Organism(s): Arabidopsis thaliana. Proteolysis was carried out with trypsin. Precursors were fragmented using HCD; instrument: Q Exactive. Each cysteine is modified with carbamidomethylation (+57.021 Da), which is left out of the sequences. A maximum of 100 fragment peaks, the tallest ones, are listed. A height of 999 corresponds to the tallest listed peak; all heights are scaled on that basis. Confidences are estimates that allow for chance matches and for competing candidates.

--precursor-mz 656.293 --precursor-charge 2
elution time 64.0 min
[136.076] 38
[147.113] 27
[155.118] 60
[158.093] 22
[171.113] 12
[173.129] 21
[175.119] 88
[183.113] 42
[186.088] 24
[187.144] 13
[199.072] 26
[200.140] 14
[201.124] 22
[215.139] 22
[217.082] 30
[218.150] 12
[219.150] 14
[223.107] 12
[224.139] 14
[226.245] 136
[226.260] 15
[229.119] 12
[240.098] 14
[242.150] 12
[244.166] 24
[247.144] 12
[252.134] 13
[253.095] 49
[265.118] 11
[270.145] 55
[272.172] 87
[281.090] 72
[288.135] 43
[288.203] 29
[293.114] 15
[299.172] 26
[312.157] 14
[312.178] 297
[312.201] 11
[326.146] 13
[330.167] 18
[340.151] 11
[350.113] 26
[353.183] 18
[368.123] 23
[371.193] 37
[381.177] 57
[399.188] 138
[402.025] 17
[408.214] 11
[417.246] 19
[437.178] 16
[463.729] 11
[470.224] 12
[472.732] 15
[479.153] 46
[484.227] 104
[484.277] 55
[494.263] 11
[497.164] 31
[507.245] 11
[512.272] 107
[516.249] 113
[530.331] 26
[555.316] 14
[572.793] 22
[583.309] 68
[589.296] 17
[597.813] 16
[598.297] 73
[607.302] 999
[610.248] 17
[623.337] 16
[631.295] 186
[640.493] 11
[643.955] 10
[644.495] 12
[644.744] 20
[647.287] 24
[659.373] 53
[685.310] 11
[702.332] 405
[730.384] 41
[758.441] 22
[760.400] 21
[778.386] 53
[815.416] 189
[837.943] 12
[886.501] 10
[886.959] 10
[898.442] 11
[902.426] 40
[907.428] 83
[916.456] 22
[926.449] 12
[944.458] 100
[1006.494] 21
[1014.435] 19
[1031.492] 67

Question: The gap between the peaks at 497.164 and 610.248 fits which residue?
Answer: A difference of 113.084 is observed; it matches leucine or isoleucine (L/I), residue mass 113.084.

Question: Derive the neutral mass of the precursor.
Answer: (m/z − 1.00728) × 2 = 1310.571 Da.

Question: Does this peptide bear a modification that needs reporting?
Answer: Yes, the peptide has phosphorylation on S1.

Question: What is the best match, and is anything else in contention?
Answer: S(ph)LSEIAFGDHR - high

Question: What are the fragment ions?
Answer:
y1-NH3	158.093
LS-CO internal	173.129
y1	175.119
b2-H3PO4	183.113
SE-H2O internal	199.072
LS internal	201.124
SE internal	217.082
a2	253.095
b3-H3PO4	270.145
b2	281.090
LSE-H2O internal	312.157
y2	312.178
LSE internal	330.167
b3-H2O	350.113
b3	368.123
b4-H3PO4	399.188
y7(2+)	408.214
y8-H2O(2+)	463.729
y8(2+)	472.732
b4-H2O	479.153
y4	484.227
b4	497.164
y9-H2O(2+)	507.245
b5-H3PO4	512.272
y9(2+)	516.249
y10(2+)	572.793
b6-H3PO4	583.309
precursor-H3PO4(2+)	607.302
b5	610.248
y5	631.295
precursor-H2O(2+)	647.287
y6-NH3	685.310
y6	702.332
b7-H3PO4	730.384
y7	815.416
b9-H3PO4	902.426
y8-H2O	926.449
y8	944.458
y9	1031.492